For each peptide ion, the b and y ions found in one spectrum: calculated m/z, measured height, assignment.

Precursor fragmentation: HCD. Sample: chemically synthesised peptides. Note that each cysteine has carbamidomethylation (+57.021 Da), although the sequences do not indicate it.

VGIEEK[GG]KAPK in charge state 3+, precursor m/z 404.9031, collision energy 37
147.11 29 y(1)
157.10 13 b(2)
244.17 100 y(2)
270.18 2 b(3)
315.20 35 y(3)
343.22 2 y(5)^2
407.74 4 y(6)^2
443.30 24 y(4)
472.26 13 y(7)^2
528.81 15 y(8)^2
557.32 19 y(9)^2
685.44 24 y(5)
814.48 24 y(6)
943.52 44 y(7)

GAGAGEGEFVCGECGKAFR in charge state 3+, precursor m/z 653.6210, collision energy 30
129.07 25 b(2)
175.12 11 y(1)
186.09 51 b(3)
257.12 12 b(4)
314.15 3 b(5)
322.19 7 y(2)
369.69 4 y(6)^2
393.22 9 y(3)
434.21 2 y(7)^2
462.72 11 y(8)^2
542.74 46 y(9)^2
578.34 13 y(5)
592.27 36 y(10)^2
665.81 51 y(11)^2
730.33 14 y(12)^2
738.37 18 y(6)
758.84 94 y(13)^2
823.36 19 y(14)^2
851.87 100 y(15)^2
867.41 7 y(7)
887.39 11 y(16)^2
915.90 35 y(17)^2
924.44 42 y(8)
1084.47 72 y(9)
1183.53 23 y(10)
1330.60 9 y(11)

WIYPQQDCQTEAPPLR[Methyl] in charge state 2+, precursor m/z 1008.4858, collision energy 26
300.17 13 b(2)
399.27 1 y(3)
463.23 3 b(3)
496.32 20 y(4)
567.36 6 y(5)
696.40 2 y(6)
728.85 1 y(12)^2
777.37 100 y(13)^2
797.45 2 y(7)
858.90 67 y(14)^2
925.51 1 y(8)
1085.54 4 y(9)
1200.57 5 y(10)
1328.63 4 y(11)
1520.65 3 b(12)
1553.74 16 y(13)
1716.80 2 y(14)

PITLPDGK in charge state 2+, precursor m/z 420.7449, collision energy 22
147.11 1 y(1)
204.13 28 y(2)
211.14 32 b(2)
312.19 8 b(3)
416.21 28 y(4)
425.28 8 b(4)
529.30 8 y(5)
630.35 100 y(6)
637.36 13 b(6)
743.43 19 y(7)

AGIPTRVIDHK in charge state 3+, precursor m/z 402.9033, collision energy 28
129.07 5 b(2)
147.11 12 y(1)
242.15 5 b(3)
284.17 44 y(2)
399.20 2 y(3)
434.75 3 y(7)^2
483.28 100 y(8)^2
539.82 5 y(9)^2
568.33 16 y(10)^2
868.50 1 y(7)
965.55 4 y(8)

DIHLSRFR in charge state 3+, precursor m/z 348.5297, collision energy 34
175.12 19 y(1)
239.65 1 y(3)^2
283.16 19 y(4)^2
322.19 13 y(2)
339.71 84 y(5)^2
366.18 3 b(3)
408.24 100 y(6)^2
464.78 3 y(7)^2
565.32 5 y(4)
678.40 4 y(5)

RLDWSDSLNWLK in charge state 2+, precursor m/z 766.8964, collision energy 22
147.11 43 y(1)
260.20 31 y(2)
270.19 6 b(2)
385.22 100 b(3)
446.28 17 y(3)
544.26 12 b(9)^2
560.32 9 y(4)
571.30 5 b(4)
637.30 44 b(10)^2
658.33 4 b(5)
693.84 23 b(11)^2
760.44 79 y(6)
773.36 83 b(6)
875.46 5 y(7)
962.49 4 y(8)
973.47 13 b(8)
1087.52 39 b(9)
1148.57 48 y(9)
1263.60 4 y(10)
1273.60 36 b(10)
1386.68 38 b(11)

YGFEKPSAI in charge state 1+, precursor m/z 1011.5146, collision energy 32
132.10 2 y(1)
203.14 4 y(2)
221.09 37 b(2)
290.17 4 y(3)
368.16 100 b(3)
387.22 46 y(4)
497.20 93 b(4)
515.32 44 y(5)
625.30 33 b(5)
644.36 6 y(6)
722.35 16 b(6)
809.38 7 b(7)
848.45 2 y(8)
880.42 23 b(8)

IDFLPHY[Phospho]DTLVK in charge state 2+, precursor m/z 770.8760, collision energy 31
147.11 21 y(1)
229.12 24 b(2)
246.18 9 y(2)
376.19 60 b(3)
460.31 12 y(4)
478.22 12 y(7)^2
489.27 3 b(4)
526.74 86 y(8)^2
575.34 2 y(5)
583.29 12 y(9)^2
656.82 14 y(10)^2
714.33 9 y(11)^2
723.38 2 b(6)
818.37 7 y(6)
955.43 11 y(7)
1052.48 100 y(8)
1081.44 5 b(8)
1182.49 8 b(9)
1295.57 10 b(10)
1312.63 2 y(10)
1394.64 5 b(11)

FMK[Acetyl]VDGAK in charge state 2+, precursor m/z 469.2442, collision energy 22
147.11 4 y(1)
275.17 12 y(3)
279.12 20 b(2)
330.19 7 y(6)^2
390.20 9 y(4)
395.71 23 y(7)^2
449.22 20 b(3)
489.27 28 y(5)
548.29 3 b(4)
659.37 100 y(6)
663.32 5 b(5)
790.41 25 y(7)

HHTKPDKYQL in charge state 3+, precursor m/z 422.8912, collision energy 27
132.10 23 y(1)
252.64 44 b(4)^2
275.13 58 b(2)
358.68 9 b(6)^2
376.17 10 b(3)
382.20 45 y(6)^2
422.72 16 b(7)^2
423.22 100 y(3)
504.26 26 b(8)^2
551.32 11 y(4)
565.30 24 y(9)^2
568.29 25 b(9)^2
666.35 7 y(5)
763.40 45 y(6)
844.44 5 b(7)
891.49 6 y(7)